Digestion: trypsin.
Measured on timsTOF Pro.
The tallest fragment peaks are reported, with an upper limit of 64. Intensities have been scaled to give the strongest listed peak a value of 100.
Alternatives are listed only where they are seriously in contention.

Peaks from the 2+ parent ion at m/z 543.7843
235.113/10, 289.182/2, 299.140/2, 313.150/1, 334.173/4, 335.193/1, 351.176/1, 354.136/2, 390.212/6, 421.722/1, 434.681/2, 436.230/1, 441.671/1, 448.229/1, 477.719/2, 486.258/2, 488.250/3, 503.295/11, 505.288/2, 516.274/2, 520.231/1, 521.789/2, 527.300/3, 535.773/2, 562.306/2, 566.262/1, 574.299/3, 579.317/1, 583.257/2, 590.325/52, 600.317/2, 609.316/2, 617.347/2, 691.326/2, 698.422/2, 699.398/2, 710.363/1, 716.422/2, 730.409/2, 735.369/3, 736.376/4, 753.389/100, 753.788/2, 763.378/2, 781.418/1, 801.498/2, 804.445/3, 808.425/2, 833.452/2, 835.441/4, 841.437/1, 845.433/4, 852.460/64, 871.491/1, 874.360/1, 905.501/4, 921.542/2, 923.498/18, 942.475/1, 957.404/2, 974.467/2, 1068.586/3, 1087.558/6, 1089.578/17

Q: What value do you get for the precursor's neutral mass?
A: Multiplying (m/z − 1.00728) by 2 gives a neutral mass of 1085.554 Da.

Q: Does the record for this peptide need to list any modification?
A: Nope.

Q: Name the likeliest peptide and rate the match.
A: YAVYSLTNR
How sure: almost certain, 99%

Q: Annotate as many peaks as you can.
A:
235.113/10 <none>, 289.182/2 <none>, 299.140/2 <none>, 313.150/1 <none>, 334.173/4 <b3>, 335.193/1 <none>, 351.176/1 <none>, 354.136/2 <none>, 390.212/6 <y3>, 421.722/1 <none>, 434.681/2 <none>, 436.230/1 <none>, 441.671/1 <none>, 448.229/1 <none>, 477.719/2 <none>, 486.258/2 <none>, 488.250/3 <none>, 503.295/11 <y4>, 505.288/2 <none>, 516.274/2 <none>, 520.231/1 <none>, 521.789/2 <none>, 527.300/3 <none>, 535.773/2 <none>, 562.306/2 <none>, 566.262/1 <b5-H2O>, 574.299/3 <none>, 579.317/1 <none>, 583.257/2 <none>, 590.325/52 <y5>, 600.317/2 <none>, 609.316/2 <none>, 617.347/2 <none>, 691.326/2 <none>, 698.422/2 <none>, 699.398/2 <none>, 710.363/1 <none>, 716.422/2 <none>, 730.409/2 <none>, 735.369/3 <y6-H2O>, 736.376/4 <y6-NH3>, 753.389/100 <y6>, 753.788/2 <none>, 763.378/2 <none>, 781.418/1 <none>, 801.498/2 <none>, 804.445/3 <none>, 808.425/2 <none>, 833.452/2 <none>, 835.441/4 <y7-NH3>, 841.437/1 <none>, 845.433/4 <none>, 852.460/64 <y7>, 871.491/1 <none>, 874.360/1 <none>, 905.501/4 <y8-H2O>, 921.542/2 <none>, 923.498/18 <y8>, 942.475/1 <none>, 957.404/2 <none>, 974.467/2 <none>, 1068.586/3 <none>, 1087.558/6 <none>, 1089.578/17 <none>